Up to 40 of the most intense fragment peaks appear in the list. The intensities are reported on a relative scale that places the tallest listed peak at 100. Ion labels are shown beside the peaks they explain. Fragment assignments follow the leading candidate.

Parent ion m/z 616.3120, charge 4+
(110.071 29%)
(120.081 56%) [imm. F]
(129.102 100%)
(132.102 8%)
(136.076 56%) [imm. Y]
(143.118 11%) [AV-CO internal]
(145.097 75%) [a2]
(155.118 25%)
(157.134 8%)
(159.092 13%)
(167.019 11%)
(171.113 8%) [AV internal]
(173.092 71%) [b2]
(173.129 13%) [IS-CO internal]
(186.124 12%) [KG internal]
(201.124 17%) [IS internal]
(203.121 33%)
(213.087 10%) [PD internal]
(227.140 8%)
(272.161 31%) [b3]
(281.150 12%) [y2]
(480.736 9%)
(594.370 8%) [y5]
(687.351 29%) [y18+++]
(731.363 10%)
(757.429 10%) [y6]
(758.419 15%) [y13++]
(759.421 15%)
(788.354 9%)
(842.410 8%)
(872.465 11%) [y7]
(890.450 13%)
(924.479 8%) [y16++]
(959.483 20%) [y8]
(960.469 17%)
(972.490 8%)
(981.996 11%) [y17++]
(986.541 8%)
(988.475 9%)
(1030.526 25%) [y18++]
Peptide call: TAVMPDGQFKDISLSDYKGKYV (prob. 99%)
Modifications: none; Molecular formula: C111H172N26O35S; Theoretical neutral mass: 2461.2199 Da; Precursor error: -0.4 ppm; From protein: Peroxiredoxin-1 (PRDX1, Q06830); Position in protein: 18-39; Neutral mass: 2461.219 Da; Residues the ladder does not order: T1-A2, G7-F9, K10-L14, K18-K20, Y21-V22

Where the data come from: Species listed for the study: Escherichia coli and Homo sapiens. A549 cells infected with Salmonella enterica; MAPP proteasome-peptide isolation, proteasome pull-down and whole-cell extract; trypsin digestion for shotgun; label-free LC-MS/MS on Orbitrap Exploris 480. Experimental condition: strain: A549; material: cells. There was no protease digestion in this experiment. Mass spectrometer: Orbitrap Exploris 480. Fragmentation method: HCD.